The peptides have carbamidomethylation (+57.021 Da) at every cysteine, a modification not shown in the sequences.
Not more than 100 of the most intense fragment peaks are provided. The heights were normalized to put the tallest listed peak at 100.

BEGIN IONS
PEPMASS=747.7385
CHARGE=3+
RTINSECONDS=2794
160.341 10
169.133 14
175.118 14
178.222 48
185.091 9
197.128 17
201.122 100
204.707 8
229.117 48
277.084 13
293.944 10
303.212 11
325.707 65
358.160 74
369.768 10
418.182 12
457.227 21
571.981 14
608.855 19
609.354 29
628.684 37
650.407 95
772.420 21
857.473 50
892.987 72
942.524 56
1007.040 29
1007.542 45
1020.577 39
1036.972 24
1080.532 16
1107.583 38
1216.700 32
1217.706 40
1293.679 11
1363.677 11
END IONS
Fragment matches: y1 (175.118); a2 (201.122); b2 (229.117); y2 (303.212); y5^2+ (325.707); b3 (358.160); b4 (457.227); y18^3+ (628.684); y5 (650.407); y14^2+ (772.420); y16^2+ (857.473); y17^2+ (892.987); y18^2+ (942.524); y19^2+ (1007.040); y19^2+ isotope (1007.542); y10 (1107.583); y12 (1293.679)
Possible identities:
  DLEVAGLHLSVAGVDDPHLKR (99%)
Modified residues: none
Molecular formula: C98H161N29O31
Precursor error: +1.0 ppm
Intensity explained: 68%
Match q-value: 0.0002

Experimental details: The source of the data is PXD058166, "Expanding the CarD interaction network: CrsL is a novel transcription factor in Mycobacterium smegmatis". The sample was taken from Mycolicibacterium smegmatis. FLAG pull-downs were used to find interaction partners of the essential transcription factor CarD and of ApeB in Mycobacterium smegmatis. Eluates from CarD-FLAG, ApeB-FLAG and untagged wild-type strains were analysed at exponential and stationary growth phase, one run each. The sample: material: cells; genotype: wild type (untagged); time: stationary phase (24 h); medium: Middlebrook 7H9 with 0.2% glycerol and 0.05% Tween 80; extract: anti-FLAG immunoprecipitation eluate. Proteins were cut into peptides with trypsin. Measured on Orbitrap Fusion Lumos (HCD).